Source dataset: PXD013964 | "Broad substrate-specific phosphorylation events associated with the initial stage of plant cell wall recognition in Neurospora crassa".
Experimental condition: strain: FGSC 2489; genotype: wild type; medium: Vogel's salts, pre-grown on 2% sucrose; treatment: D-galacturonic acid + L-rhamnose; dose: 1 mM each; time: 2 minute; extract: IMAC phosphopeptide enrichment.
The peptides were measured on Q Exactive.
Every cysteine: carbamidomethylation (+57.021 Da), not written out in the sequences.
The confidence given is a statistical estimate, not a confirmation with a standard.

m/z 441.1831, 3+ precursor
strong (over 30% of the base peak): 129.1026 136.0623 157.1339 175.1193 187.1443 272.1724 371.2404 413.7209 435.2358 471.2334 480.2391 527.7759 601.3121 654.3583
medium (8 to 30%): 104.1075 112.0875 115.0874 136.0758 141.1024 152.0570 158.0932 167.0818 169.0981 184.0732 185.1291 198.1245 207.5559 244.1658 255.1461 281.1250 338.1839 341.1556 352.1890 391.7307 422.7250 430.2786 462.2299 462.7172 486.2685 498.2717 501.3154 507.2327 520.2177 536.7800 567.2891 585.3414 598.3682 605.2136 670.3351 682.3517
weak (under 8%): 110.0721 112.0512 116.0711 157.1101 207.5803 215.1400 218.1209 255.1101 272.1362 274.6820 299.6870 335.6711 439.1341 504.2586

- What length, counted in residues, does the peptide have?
  10 residues long.

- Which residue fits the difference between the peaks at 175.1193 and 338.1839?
  For a gap of 163.0646, the match is tyrosine (Y), with residue mass 163.0633.

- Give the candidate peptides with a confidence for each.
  {"ALDRS[Phospho]PS[Phospho]PYR": "almost certain, 99%"}

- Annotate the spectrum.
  [(112.0875, "imm. R-NH3"), (136.0758, "imm. Y"), (157.1101, "y1-H2O"), (157.1339, "a2"), (158.0932, "y1-NH3"), (175.1193, "y1"), (185.1291, "b2"), (218.1209, "y3++"), (338.1839, "y2"), (435.2358, "y3"), (439.1341, "int. DRS[Phospho]"), (504.2586, "y4-H3PO4"), (520.2177, "y8-H3PO4++"), (601.3121, "y5-H3PO4")]